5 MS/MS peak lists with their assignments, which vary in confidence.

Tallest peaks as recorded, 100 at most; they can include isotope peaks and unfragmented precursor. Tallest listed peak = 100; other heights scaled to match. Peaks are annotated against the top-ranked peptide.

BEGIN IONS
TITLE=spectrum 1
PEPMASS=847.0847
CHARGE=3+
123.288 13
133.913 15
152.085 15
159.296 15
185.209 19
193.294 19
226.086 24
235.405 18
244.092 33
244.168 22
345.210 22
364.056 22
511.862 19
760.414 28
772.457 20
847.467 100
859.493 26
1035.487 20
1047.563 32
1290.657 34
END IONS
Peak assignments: 244.092 is b3-H2O, 244.168 is y2, 345.210 is y3, 772.457 is y7, 859.493 is y8, 1047.563 is y10, 1290.657 is y12
What it could be:
- SSSVTTSQGDVSLNESTSSINLTPK - fairly high
Error: +1.0 ppm
From protein: Chromatin assembly factor 1 subunit A-like (LOC113503548, A0A7E5WM03)
Neutral mass: 2538.232 Da

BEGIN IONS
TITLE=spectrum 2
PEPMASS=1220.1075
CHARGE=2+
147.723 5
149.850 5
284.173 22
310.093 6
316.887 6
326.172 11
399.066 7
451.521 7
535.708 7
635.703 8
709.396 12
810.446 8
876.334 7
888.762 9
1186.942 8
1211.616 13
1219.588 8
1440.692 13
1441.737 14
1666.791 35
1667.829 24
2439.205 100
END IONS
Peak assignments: 284.173 is y2, 326.172 is b3-H2O, 709.396 is y6, 810.446 is y7, 1211.616 is precursor-NH3^2+, 1440.692 is y13, 1666.791 is y15, 2439.205 is precursor
What it could be:
- ELTVSDKPEPVFGDDTPQSIHK - low
Neutral mass: 2438.200 Da

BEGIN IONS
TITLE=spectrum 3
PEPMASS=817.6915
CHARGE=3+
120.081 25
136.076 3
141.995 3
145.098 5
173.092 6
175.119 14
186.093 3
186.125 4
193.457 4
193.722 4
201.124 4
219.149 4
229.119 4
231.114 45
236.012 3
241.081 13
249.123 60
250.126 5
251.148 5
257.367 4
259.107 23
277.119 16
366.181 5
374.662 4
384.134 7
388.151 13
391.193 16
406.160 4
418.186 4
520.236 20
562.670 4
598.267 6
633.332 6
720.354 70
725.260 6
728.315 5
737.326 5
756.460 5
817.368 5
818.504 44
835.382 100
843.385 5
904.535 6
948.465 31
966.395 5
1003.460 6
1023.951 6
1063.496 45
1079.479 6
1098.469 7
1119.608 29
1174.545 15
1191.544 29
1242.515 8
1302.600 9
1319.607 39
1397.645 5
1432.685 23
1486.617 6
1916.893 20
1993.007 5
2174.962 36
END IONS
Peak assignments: 120.081 is imm(F), 175.119 is y1, 201.124 is internal SL, 229.119 is internal DI, 249.123 is a2, 250.126 is a2 isotope, 251.148 is internal HL, 259.107 is b2-H2O, 277.119 is b2, 384.134 is internal MDH, 388.151 is b3-H2O, 391.193 is y3, 406.160 is b3, 418.186 is y7^2+, 520.236 is y4, 633.332 is y5, 720.354 is y6, 835.382 is y7, 948.465 is y8, 1063.496 is y9, 1079.479 is y18-NH3^2+, 1191.544 is y10, 1242.515 is b10-H2O, 1302.600 is y11-NH3, 1319.607 is y11, 1432.685 is y12, 1916.893 is y16, 2174.962 is y18
What it could be:
- EFEETMDHLQQDIDSLESER - high
Error: -0.7 ppm
From protein: Dynactin subunit 1 (LOC113492373, A0A7E5VBP3)
Neutral mass: 2450.053 Da

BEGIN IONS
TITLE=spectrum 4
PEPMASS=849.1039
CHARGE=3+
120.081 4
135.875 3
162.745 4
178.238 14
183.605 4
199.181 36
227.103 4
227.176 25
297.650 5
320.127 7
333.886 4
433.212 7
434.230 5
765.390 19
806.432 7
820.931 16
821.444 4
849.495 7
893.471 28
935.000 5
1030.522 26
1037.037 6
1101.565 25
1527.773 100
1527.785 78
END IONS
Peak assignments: 120.081 is imm(F), 199.181 is a2, 227.103 is internal PE, 227.176 is b2, 434.230 is y4, 806.432 is y8, 820.931 is y16^2+, 893.471 is y9, 935.000 is y18^2+, 1030.522 is y10, 1037.037 is y20^2+, 1101.565 is y11, 1527.773 is y15
What it could be:
- LLMDGFLDIPESIAHSGTITTASR - fairly high
Error: +0.2 ppm
From protein: Hydroxysteroid dehydrogenase-like protein 2 (LOC113494723, A0A7E5VKX6)
Neutral mass: 2544.290 Da

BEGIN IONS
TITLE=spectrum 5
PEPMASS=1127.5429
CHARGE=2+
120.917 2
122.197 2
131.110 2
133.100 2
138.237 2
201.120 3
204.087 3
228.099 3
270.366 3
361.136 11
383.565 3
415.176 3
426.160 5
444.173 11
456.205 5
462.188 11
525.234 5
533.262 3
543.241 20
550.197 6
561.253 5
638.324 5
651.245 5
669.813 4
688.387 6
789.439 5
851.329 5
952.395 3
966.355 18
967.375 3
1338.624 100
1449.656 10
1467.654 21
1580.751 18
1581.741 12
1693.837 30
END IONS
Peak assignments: 228.099 is b3-H2O, 361.136 is b4, 444.173 is b5-H2O, 462.188 is b5, 543.241 is b6-H2O, 550.197 is internal EPC[+57.0215]Y, 561.253 is b6, 651.245 is internal PC[+57.0215]YET, 669.813 is y11^2+, 688.387 is y6, 789.439 is y7, 1338.624 is y11, 1449.656 is y12-H2O, 1467.654 is y12, 1580.751 is y13, 1581.741 is y13 isotope, 1693.837 is y14
What it could be:
- SSADTVILEPC[+57.0215]YETAEDILK - fairly high
Error: -0.4 ppm
From protein: Uncharacterized protein LOC113494676 isoform X1 (LOC113494676, A0A7E5VKP1)
Neutral mass: 2253.071 Da

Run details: Organisms in this study: Spodoptera frugiperda and Trichoplusia ni. Proteogenomic resource study building genome assemblies and gene predictions for the insect cell lines Sf21 (Spodoptera frugiperda) and High Five (Trichoplusia ni). Deep proteomes of each cell line were acquired to validate predicted genes; there is no experimental treatment. Protease: trypsin. Charge deconvolution was applied to those fragments whose charge was readable.